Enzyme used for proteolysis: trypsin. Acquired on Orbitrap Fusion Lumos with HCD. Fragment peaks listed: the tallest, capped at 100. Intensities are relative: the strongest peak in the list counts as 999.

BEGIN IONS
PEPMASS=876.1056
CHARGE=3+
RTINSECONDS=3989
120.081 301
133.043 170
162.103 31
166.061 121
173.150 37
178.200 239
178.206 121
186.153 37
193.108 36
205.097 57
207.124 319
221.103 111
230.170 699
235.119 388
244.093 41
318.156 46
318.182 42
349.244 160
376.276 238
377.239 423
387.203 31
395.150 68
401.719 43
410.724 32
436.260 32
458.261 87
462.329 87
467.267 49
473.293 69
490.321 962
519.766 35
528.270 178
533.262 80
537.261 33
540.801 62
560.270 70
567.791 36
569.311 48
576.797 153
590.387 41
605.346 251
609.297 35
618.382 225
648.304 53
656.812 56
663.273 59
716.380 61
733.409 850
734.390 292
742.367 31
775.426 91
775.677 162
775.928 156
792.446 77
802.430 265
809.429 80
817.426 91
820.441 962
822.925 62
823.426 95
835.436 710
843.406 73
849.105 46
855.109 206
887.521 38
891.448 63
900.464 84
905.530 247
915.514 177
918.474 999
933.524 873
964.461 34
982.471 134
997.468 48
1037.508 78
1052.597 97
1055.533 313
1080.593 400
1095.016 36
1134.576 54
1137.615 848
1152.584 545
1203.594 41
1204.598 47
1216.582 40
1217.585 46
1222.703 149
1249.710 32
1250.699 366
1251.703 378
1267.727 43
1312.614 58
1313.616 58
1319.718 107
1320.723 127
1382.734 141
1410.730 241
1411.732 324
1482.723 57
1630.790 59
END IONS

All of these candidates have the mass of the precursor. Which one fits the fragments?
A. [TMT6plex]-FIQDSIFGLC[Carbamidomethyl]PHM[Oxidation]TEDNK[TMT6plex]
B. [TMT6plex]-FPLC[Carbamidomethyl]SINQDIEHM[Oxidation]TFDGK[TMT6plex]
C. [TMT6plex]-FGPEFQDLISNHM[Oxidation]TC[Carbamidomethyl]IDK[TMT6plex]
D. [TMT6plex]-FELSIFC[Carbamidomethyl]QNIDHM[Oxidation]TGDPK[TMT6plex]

A ([TMT6plex]-FIQDSIFGLC[Carbamidomethyl]PHM[Oxidation]TEDNK[TMT6plex]).

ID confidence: confident
Assignments: {"120.081": "immonium F", "133.043": "immonium C(cam)", "205.097": "internal-FG", "207.124": "internal-PH-CO", "230.170": "tag ion", "235.119": "internal-PH", "244.093": "internal-QD", "318.182": "internal-IFG", "349.244": "a(1)", "376.276": "y(1)", "377.239": "b(1)", "395.150": "internal-C[Carbamidomethyl]PH", "462.329": "a(2)", "473.293": "y(2)-NH3", "490.321": "b(2)", "528.270": "y(7)-CH4SO^2", "560.270": "y(7)^2", "590.387": "a(3)", "605.346": "y(3)", "618.382": "b(3)", "716.380": "b(4)-NH3", "733.409": "b(4)", "734.390": "y(4)", "792.446": "a(5)", "802.430": "b(5)-H2O", "817.426": "y(5)-H2O", "820.441": "b(5)", "822.925": "b(12)^2", "823.426": "b(12)^2 iso1", "835.436": "y(5)", "905.530": "a(6)", "915.514": "b(6)-H2O", "918.474": "y(6)-CH4SO", "933.524": "b(6)", "964.461": "y(6)-H2O", "982.471": "y(6)", "1052.597": "a(7)", "1055.533": "y(7)-CH4SO", "1080.593": "b(7)", "1137.615": "b(8)", "1152.584": "y(8)-CH4SO", "1216.582": "y(8)", "1217.585": "y(8) iso1", "1222.703": "a(9)", "1250.699": "b(9)", "1251.703": "b(9) iso1", "1312.614": "y(9)-CH4SO", "1313.616": "y(9)-CH4SO iso1", "1382.734": "a(10)", "1410.730": "b(10)", "1411.732": "b(10) iso1", "1482.723": "y(11)-CH4SO"}